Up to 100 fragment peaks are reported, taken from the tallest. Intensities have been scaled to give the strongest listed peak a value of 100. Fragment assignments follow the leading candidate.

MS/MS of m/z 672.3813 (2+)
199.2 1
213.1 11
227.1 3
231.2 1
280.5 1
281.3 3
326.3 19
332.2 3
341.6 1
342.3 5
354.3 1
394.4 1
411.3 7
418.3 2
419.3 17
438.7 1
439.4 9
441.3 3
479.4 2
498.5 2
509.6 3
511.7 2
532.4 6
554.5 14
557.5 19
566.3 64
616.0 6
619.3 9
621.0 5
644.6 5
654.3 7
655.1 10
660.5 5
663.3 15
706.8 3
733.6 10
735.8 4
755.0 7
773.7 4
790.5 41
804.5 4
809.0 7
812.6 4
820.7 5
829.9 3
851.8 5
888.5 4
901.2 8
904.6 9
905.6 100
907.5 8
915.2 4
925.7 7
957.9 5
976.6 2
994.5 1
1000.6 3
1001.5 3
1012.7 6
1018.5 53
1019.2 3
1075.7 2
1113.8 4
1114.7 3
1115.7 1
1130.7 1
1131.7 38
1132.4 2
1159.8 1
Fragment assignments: {"b2": 213.1, "b3": 326.3, "y2": 332.2, "a4": 411.3, "y3": 419.3, "b4": 439.4, "y4": 532.4, "b5": 554.5, "y10-18^2": 557.5, "y10^2": 566.3, "y11^2": 616.0, "y5": 619.3, "precursor-18^2": 663.3, "y6": 733.6, "y7": 790.5, "b8": 812.6, "y8-17": 888.5, "y8": 905.6, "b9-18": 907.5, "b9": 925.7, "y9-18": 1000.6, "y9-17": 1001.5, "b10": 1012.7, "y9": 1018.5, "y10-18": 1113.8, "y10": 1131.7, "b11": 1159.8}
Putative peptide: LVLIDGNSLSFR(+10)
Confidence in the match: secure
Runners-up: n/a
Modifications: a heavy SILAC label on R12 | Molecular formula: C54[13C]6H100N12[15N]4O18 | Precursor error: -0.3 ppm | Intensity explained: 76% | Cleavages seen: 11 of 11 | Order not shown by the fragments: none

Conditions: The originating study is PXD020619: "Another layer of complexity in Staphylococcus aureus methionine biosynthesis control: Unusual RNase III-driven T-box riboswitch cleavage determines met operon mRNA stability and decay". The sample derives from Staphylococcus aureus subsp. aureus str. Newman. Recorded for this sample: strain: Newman; material: cells; medium: chemically defined medium without methionine; treatment: methionine addition after methionine deprivation; dose: 10 mM methionine. Protease: trypsin. Fragment tolerance: 0.5 m/z.